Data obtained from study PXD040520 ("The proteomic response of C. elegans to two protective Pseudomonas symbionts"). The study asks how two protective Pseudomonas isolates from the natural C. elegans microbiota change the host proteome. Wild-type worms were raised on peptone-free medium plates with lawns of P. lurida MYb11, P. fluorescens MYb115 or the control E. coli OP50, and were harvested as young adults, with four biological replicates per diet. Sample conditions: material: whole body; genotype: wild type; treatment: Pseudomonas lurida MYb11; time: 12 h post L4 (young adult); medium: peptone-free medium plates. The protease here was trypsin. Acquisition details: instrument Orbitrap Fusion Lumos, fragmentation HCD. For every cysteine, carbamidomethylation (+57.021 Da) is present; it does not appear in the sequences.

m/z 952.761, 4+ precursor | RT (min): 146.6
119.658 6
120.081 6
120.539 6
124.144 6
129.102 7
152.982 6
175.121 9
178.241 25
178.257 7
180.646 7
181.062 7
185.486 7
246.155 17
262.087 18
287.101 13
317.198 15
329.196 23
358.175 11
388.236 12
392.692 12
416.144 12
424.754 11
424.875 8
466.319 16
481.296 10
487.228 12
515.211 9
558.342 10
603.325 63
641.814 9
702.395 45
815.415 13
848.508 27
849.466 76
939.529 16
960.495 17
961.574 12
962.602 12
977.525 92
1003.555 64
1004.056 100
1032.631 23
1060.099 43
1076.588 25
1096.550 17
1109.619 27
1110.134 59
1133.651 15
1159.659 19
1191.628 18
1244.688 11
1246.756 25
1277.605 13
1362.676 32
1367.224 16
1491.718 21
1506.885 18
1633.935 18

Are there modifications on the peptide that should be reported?
No modifications to list.

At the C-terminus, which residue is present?
It is arginine (R).

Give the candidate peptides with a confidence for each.
RVPLPEGVIATISTAQKDEIVVEGNDVQFVSQAAAR (confidence 0.99)

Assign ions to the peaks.
175.121 y1 | 246.155 y2 | 317.198 y3 | 388.236 y4 | 603.325 y6 | 702.395 y7 | 849.466 y8 | 977.525 y9 | 1076.588 y10 | 1191.628 y11 | 1362.676 y13 | 1491.718 y14 | 466.319 b4 | 848.508 b8 | 424.754 b8++ | 961.574 b9 | 481.296 b9++ | 1032.631 b10 | 1133.651 b11 | 1246.756 b12 | 1633.935 b16 | 1003.555 b19++ | 1060.099 b20++ | 1109.619 b21++ | 960.495 y9-NH3 | 558.342 b11-H2O++ | 287.101 internal GND | 358.175 internal SQAA | 416.144 internal EGND | 120.081 immonium F | 1004.056 b19++ isotope

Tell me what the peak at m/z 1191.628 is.
The ion y11 gives the peak at m/z 1191.628; it corresponds to the last 11 residues (DVQFVSQAAAR), charge 1+.

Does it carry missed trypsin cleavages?
Missed cleavage count: 2; located after R1 and K17.

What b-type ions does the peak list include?
b4, b8, b9, b10, b11, b12, b16, b19, b20 and b21.